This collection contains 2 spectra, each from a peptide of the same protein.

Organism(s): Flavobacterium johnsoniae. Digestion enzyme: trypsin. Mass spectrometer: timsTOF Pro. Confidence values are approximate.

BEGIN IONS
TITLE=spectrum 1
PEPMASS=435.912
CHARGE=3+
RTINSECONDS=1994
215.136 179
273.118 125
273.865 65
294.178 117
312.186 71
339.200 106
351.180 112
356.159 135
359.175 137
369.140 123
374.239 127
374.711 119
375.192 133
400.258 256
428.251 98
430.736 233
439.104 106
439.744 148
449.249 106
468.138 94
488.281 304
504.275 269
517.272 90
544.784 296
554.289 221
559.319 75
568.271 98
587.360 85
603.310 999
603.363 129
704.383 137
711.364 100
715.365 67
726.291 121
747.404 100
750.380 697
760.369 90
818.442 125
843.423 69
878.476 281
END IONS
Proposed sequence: AKDIKFDIEAR (99%)
Annotation:
- 488.281: y4
- 603.310: y5
- 750.380: y6
- 878.476: y7
- 439.744: y7^2
- 428.251: b4
- 818.442: b7
- 430.736: y7-H2O^2
- 400.258: a4

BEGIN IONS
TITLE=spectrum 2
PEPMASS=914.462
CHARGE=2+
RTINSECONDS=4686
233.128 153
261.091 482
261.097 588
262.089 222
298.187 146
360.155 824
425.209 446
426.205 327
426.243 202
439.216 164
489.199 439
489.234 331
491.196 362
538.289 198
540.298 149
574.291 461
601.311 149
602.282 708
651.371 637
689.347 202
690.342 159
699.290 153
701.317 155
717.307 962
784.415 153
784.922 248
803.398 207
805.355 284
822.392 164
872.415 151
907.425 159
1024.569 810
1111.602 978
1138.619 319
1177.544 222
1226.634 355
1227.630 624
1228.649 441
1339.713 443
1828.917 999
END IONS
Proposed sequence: MEVELDSPYILLYDK (99%)
Annotation:
- 425.209: y3
- 538.289: y4
- 651.371: y5
- 1024.569: y8
- 1111.602: y9
- 1226.634: y10
- 1339.713: y11
- 784.415: y13^2
- 261.091: b2
- 360.155: b3
- 489.199: b4
- 602.282: b5
- 717.307: b6
- 1177.544: b10
- 699.290: b6-H2O
- 574.291: a5
- 784.922: y13^2 13C

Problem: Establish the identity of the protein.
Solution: Chaperonin GroEL (groEL, A5FIV1).

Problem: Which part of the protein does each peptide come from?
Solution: AKDIKFDIEAR (2-12), MEVELDSPYILLYDK (211-225).

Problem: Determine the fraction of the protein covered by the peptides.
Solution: 5% (26 of 543 residues).